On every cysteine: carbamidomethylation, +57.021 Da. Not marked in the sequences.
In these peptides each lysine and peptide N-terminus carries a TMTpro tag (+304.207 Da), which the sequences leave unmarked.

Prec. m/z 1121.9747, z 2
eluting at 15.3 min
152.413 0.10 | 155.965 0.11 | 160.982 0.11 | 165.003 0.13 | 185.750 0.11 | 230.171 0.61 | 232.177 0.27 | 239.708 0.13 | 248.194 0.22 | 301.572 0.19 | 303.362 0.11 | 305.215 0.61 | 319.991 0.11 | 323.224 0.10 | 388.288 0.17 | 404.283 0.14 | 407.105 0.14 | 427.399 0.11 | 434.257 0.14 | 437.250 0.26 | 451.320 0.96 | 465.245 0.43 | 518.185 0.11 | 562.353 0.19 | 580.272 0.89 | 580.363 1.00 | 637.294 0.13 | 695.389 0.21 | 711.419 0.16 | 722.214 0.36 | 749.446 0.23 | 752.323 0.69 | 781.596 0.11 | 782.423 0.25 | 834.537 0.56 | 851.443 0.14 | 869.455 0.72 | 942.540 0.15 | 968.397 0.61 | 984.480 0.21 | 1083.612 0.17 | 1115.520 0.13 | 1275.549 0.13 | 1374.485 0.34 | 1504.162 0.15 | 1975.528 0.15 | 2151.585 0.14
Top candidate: CDGDTDCMDSSDEK
How sure: 0.99
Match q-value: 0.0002 | From protein: Prolow-density lipoprotein receptor-related protein 1 (Lrp1, G3V928) | Organism: Rattus norvegicus | Observed mass: 2241.935 Da
Annotation:
intact tag: 305.215
internal-DCM: 407.105
a(1): 437.250
y(1): 451.320
b(1): 465.245
y(2)-H2O: 562.353
b(2): 580.272
y(2): 580.363
b(3): 637.294
y(3): 695.389
b(4): 752.323
y(4): 782.423
y(5)-H2O: 851.443
y(5): 869.455
b(6): 968.397
y(6): 984.480
y(7): 1115.520
y(8): 1275.549
b(9): 1374.485

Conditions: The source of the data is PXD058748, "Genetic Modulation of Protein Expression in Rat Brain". The sample is from Rattus norvegicus. Sample conditions: material: whole brain. The digesting enzyme was trypsin. MS/MS on Orbitrap Fusion, fragmentation by HCD.